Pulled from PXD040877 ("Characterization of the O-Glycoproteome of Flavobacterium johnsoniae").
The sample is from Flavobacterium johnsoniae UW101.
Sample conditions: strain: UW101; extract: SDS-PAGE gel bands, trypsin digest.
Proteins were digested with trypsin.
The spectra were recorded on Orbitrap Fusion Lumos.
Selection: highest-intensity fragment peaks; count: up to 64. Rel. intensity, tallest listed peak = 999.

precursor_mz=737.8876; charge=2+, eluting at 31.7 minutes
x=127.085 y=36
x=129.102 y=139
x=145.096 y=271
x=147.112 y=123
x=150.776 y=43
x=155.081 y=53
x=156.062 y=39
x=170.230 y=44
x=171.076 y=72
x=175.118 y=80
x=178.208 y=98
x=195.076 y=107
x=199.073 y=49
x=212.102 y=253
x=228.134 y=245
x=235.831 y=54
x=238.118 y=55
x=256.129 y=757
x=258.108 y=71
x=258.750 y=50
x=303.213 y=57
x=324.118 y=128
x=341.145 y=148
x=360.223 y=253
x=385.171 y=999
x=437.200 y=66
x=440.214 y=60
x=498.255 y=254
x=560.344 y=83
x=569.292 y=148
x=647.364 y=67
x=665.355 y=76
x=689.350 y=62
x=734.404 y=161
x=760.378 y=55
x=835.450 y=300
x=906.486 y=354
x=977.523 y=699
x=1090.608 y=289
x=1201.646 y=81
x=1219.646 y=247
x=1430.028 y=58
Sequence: (+26.02)-TQEIAATSSTVNVK
Confidence: 0.85
Monoisotopic mass: 1473.7675 Da | Mass error: -4.6 ppm | Bond coverage: 10 of 13 | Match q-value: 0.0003 | Taxon: Flavobacterium johnsoniae | Observed mass: 1473.761 Da
Interpreted peaks: {"b(3)": 385.171, "b(2)": 256.129, "y(10)": 977.523, "y(9)": 906.486, "y(8)": 835.450, "y(11)": 1090.608, "b(4)": 498.255, "y(3)": 360.223, "y(12)": 1219.646, "a(2)": 228.134, "y(7)": 734.404, "b(5)": 569.292, "y(1)-H2O": 129.102, "y(1)": 147.112, "y(5)": 560.344, "y(12)-H2O": 1201.646, "y(13)-H2O²⁺": 665.355, "int QE": 258.108, "y(6)": 647.364, "b(2)-H2O": 238.118}